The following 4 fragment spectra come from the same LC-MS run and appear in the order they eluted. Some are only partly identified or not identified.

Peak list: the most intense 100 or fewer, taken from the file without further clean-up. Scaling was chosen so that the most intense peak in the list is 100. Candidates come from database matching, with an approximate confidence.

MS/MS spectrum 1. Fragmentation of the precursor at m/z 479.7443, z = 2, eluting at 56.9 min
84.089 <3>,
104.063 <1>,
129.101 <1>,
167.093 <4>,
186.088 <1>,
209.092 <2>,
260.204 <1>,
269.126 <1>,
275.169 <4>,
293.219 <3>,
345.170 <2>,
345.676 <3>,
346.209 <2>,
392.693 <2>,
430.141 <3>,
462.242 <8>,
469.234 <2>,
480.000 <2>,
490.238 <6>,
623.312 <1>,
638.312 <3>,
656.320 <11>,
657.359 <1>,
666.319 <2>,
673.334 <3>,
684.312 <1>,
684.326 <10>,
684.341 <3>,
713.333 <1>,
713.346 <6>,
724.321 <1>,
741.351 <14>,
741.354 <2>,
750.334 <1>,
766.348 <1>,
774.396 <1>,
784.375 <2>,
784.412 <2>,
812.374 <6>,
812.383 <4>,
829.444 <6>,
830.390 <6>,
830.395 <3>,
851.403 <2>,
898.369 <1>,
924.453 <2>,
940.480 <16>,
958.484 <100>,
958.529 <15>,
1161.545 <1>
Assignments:
y3: 275.169
y6: 673.334
y7: 829.444
b4: 490.238
b5: 684.326
b6: 741.351
b7: 812.383
y1-H2O: 129.101
y6-NH3: 656.320
b2-NH3: 269.126
b5-H2O: 666.319
b6-NH3: 724.321
a6: 713.346
prec: 958.484
Proposed peptides:
- ERGFH(+57.02)GAK	probable
Formula: C41H63N15O12
Mass error: -4.2 ppm
Explained intensity: 61%
Protein's organism: Helicobacter pylori
Observed mass: 957.474 Da

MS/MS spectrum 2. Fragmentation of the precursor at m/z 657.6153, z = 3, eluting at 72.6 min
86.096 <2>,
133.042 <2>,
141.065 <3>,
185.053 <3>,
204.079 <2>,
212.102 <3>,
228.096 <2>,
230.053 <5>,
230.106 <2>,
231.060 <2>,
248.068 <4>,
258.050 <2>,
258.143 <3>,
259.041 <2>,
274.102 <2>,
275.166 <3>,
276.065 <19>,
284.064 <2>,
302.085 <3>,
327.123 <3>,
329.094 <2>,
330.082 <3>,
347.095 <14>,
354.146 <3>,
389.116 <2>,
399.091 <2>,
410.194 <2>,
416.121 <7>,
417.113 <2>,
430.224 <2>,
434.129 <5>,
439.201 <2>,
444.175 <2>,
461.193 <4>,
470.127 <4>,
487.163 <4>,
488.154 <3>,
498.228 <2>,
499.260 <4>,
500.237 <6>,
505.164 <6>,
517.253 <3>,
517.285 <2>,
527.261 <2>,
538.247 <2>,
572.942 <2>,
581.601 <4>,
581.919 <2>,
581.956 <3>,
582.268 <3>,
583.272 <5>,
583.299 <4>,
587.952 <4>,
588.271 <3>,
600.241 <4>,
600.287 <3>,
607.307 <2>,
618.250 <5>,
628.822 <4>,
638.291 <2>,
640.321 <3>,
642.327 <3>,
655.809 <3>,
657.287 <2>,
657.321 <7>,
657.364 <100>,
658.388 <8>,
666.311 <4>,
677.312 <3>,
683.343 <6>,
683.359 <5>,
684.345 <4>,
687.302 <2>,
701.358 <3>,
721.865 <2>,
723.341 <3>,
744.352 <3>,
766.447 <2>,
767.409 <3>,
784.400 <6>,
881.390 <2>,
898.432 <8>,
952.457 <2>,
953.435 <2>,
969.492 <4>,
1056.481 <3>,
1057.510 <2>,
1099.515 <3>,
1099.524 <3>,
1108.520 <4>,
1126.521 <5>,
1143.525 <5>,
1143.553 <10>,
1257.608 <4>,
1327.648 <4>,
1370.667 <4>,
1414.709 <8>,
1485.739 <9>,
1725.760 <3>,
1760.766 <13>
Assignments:
y2: 275.166
b2: 276.065
b3: 347.095
b4: 434.129
b5: 505.164
b6: 618.250
y2-NH3: 258.143
y4-H2O: 499.260
y4-NH3: 500.237
b2-H2O: 258.050
b3-H2O: 329.094
b4-H2O: 416.121
b5-H2O: 487.163
b6-H2O: 600.241
a1: 133.042
a2: 248.068
immonium L/I: 86.096
Proposed peptides:
- C(+57.02)DASAISSANMM(+15.99)TPQNQK via the M+1 peak	uncertain
- C(+57.02)DASAISSANM(+15.99)MTPQNQK via the M+1 peak	uncertain
Observed mass: 1969.824 Da (M+1 peak)

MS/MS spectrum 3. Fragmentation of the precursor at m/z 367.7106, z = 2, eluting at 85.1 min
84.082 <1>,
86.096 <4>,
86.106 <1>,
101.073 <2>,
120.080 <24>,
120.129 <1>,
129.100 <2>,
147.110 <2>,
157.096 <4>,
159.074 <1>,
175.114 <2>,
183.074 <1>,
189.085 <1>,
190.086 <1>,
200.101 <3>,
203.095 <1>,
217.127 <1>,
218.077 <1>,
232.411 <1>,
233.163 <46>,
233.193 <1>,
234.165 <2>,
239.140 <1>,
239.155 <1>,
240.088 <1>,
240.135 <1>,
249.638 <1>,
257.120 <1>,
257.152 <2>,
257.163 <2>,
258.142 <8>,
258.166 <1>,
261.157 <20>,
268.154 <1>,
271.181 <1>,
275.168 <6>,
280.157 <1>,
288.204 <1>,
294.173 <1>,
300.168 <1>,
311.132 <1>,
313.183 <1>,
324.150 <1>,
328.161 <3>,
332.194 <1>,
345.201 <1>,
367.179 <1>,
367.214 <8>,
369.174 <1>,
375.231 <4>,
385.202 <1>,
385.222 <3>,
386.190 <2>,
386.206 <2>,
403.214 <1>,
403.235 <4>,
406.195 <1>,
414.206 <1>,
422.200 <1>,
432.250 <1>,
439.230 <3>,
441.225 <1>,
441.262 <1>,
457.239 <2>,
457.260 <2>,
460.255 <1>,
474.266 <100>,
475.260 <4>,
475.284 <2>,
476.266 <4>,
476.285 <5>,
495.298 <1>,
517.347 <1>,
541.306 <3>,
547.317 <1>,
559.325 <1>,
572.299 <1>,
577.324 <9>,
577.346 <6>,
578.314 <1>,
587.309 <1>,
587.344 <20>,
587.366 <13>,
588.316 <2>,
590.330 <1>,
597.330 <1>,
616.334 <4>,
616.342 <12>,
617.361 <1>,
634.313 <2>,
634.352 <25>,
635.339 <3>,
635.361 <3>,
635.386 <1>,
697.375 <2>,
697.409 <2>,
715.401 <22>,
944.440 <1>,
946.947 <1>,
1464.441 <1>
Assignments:
y2: 288.204
y3: 375.231
y5: 577.324
y6: 634.352
b2: 157.096
b3: 258.142
y6-H2O: 616.342
b3-H2O: 240.135
a2: 129.100
immonium L/I: 86.096
y6 isotope: 635.361
Proposed peptides:
- VGTTSLR via the M+1 peak	probable
Formula: C30H56N10O11
Explained intensity: 16%
Protein's organism: Helicobacter pylori
Observed mass: 733.407 Da (M+1 peak)

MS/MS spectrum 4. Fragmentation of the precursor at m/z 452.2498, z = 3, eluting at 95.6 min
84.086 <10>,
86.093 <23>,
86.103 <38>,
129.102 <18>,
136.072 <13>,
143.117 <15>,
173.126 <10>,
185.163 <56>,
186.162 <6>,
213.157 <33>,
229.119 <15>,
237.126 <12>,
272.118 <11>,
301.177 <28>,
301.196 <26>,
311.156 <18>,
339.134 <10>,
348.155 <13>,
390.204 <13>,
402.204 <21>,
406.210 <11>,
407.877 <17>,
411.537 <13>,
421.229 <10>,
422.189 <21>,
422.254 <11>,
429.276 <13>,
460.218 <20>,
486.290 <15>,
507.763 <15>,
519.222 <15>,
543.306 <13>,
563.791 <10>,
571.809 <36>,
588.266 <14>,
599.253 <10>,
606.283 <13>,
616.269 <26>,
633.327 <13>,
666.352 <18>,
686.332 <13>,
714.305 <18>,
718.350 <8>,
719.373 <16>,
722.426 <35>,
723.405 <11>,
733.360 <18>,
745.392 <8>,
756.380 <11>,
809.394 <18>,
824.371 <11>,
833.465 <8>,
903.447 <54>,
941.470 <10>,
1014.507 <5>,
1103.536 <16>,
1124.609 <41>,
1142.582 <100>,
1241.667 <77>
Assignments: -
Proposed peptides: not identified
Observed mass: 1353.728 Da

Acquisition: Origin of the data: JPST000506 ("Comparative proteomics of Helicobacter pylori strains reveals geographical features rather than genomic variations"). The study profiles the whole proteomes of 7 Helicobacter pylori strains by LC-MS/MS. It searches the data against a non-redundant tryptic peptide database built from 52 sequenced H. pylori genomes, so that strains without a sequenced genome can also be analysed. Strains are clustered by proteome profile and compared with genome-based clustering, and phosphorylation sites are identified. Bacterial cell lysates digested with trypsin, with phosphopeptide analysis; LC-MS/MS on Q Exactive and TripleTOF 5600 instruments. For digestion, trypsin was used.